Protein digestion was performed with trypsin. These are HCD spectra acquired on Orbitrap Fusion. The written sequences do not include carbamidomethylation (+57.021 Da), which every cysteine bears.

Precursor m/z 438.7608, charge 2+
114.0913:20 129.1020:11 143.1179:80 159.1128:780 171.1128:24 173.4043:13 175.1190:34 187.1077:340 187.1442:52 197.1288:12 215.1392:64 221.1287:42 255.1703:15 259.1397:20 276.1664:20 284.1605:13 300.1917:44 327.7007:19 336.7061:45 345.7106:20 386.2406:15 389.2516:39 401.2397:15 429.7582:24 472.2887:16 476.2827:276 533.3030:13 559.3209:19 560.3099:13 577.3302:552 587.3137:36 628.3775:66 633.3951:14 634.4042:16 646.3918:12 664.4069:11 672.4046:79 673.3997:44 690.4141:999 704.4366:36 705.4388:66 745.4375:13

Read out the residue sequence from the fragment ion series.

The precursor sits at m/z 438.7608 with charge 2+, so the neutral mass is 875.507 Da.

y series (read from the C-terminus; start 19.018, water plus a proton):
y1 175.1190: +156.1012 = R
y2 276.1664: +101.0474 = T
y3 389.2516: +113.0852 = L/I
y4 476.2827: +87.0311 = S
y5 577.3302: +101.0475 = T
y6 690.4141: +113.0839 = L/I
Delta mass, final y ion to intact peptide (MH+): 186.10 = maybe S + V; order not shown

In the b series, reading runs from the N-terminus and begins at a proton (1.007):
b2 187.1077: +186.1004 = maybe S + V; order not shown
b3 300.1917: +113.0840 = L/I
b4 401.2397: +101.0480 = T

Sequence with mass gaps: {186.1004}LTSLTR. L = Leu or Ile.

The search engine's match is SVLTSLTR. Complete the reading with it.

186.1004: SV, 186.100 by calculation
The whole peptide comes to 875.508 Da, against 875.507 measured.

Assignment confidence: high, 99%
Marked peaks:
a2	159.1128
y1	175.1190
b2	187.1077
int. LT-CO	187.1442
int. LT-H2O	197.1288
int. LT	215.1392
y2-NH3	259.1397
y2	276.1664
b3	300.1917
y6-H2O++	336.7061
y6++	345.7106
y7-H2O++	386.2406
y3	389.2516
b4	401.2397
precursor-H2O++	429.7582
y4	476.2827
y5-H2O	559.3209
y5	577.3302
y6-H2O	672.4046
y6	690.4141